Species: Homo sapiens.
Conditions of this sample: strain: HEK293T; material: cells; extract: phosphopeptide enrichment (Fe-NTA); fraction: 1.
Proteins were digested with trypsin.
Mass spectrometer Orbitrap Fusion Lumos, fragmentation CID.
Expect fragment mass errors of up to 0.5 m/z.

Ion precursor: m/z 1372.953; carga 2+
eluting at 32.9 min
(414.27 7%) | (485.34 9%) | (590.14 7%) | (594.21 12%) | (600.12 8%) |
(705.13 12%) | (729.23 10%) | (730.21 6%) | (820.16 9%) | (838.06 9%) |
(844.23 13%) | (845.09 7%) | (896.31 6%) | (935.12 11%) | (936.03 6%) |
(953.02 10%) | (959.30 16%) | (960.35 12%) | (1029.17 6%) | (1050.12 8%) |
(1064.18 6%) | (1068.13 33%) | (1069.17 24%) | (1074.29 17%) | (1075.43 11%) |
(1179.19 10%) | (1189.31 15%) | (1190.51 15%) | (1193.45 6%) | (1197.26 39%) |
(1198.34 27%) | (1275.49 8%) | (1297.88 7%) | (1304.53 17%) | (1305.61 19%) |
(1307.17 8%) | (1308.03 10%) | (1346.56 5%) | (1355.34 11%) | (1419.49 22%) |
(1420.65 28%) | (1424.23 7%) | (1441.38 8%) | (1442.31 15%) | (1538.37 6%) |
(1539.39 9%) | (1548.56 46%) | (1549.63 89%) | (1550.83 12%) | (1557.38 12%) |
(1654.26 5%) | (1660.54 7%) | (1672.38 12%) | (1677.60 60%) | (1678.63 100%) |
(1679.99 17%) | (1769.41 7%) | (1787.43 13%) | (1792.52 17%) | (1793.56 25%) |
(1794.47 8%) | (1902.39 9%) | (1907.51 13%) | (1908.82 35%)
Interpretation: (tmt)-LAADEDDDDDDEEDDDEDDDDD 0.99
Modified residues: a TMT 6/10/11-plex tag on the N-terminus
Elemental formula: C100[13C]4H146N23[15N]O63
Explained intensity: 52%
Source protein: Nucleophosmin (NPM1, P06748)
Taxon: Homo sapiens
Stretches of unproven order: L1-A2, D16-E17
Peak labels:
1677.60: b13
1548.56: b12
1197.26: y10
1068.13: y9
1198.34: y10 M+1
1069.17: y9 M+1
1419.49: b11
1792.52: b14
1304.53: b10
1074.29: b8
959.30: b7
1189.31: b9
844.23: b6
1907.51: b15
705.13: y6-H2O
594.21: y5
960.35: b7 M+1
1075.43: b8 M+1
935.12: y8-H2O
729.23: b5
1179.19: y10-H2O
953.02: y8
838.06: y7
820.16: y7-H2O
485.34: b3
1441.38: y12
600.12: b4
1050.12: y9-H2O
845.09: b6 M+1
1660.54: b13-NH3
414.27: b2
1424.23: y12-NH3
1538.37: y13-H2O
730.21: b5 M+1
936.03: y8-H2O M+1